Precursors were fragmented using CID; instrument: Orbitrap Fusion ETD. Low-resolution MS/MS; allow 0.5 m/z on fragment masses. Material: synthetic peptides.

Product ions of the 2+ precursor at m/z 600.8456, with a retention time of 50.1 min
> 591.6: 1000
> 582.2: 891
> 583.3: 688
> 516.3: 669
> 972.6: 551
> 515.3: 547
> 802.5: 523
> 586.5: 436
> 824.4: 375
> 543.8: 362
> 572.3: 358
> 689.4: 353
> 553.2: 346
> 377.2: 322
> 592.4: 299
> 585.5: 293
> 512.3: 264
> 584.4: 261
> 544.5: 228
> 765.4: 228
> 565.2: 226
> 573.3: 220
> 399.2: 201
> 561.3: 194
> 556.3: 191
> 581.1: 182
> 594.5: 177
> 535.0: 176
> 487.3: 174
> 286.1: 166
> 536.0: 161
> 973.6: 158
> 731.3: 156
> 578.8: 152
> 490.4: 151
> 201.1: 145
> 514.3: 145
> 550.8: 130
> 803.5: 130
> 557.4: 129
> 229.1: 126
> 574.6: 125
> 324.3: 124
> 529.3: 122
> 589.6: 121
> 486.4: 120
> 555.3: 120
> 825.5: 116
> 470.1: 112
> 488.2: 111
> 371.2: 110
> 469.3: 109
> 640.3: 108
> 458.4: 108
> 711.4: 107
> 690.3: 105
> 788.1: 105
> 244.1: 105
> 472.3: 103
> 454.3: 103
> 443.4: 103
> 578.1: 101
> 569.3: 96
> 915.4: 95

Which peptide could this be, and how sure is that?
DIGLLQALTEK
ID confidence: 0.99

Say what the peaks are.
591.6 precursor-H2O++; 972.6 y9+; 802.5 y7+; 824.4 b8+; 689.4 y6+; 377.2 y3+; 512.3 b5+; 399.2 b4+; 561.3 y5+; 286.1 b3+; 973.6 y9+ iso1; 490.4 y4+; 201.1 a2+; 803.5 y7+ iso1; 229.1 b2+; 825.5 b8+ iso1; 371.2 a4+; 640.3 b6+; 458.4 y8++; 711.4 b7+; 690.3 y6+ iso1; 472.3 y4-H2O+; 915.4 y8+

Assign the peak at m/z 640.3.
The ion b6+ accounts for m/z 640.3: the first 6 residues (DIGLLQ), charge 1+.

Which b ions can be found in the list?
b2, b3, b4, b5, b6, b7 and b8.

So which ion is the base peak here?
The signal at m/z 591.6 is annotated precursor-H2O++: the whole peptide after loss of water.